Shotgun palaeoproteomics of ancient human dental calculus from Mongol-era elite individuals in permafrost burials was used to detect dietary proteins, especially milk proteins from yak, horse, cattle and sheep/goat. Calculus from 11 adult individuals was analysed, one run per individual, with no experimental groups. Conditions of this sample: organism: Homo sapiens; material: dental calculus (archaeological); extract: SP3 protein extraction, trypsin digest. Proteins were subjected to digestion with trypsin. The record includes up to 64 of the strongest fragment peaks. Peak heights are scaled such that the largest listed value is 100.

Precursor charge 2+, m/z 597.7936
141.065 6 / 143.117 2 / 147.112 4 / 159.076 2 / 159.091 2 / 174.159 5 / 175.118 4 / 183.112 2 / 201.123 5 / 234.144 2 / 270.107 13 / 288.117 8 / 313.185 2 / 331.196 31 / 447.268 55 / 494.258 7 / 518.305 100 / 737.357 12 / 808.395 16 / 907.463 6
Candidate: GTEVAGWYPSK
Estimated confidence: 0.99
Monoisotopic mass: 1193.5717 Da; Mass error: +0.8 ppm; Explained intensity: 39%; Backbone bonds with an ion: 8 of 10; Neutral mass: 1193.573 Da; Cleavage: one end was not made by the enzyme; Stretches of unproven order: G1-T2, G6-W7
Ion assignments:
  141.065 b2-H2O+
  147.112 y1+
  159.076 b2+
  159.091 imm W
  234.144 y2+
  270.107 b3-H2O+
  288.117 b3+
  313.185 y3-H2O+
  331.196 y3+
  494.258 y4+
  737.357 y6+
  808.395 y7+
  907.463 y8+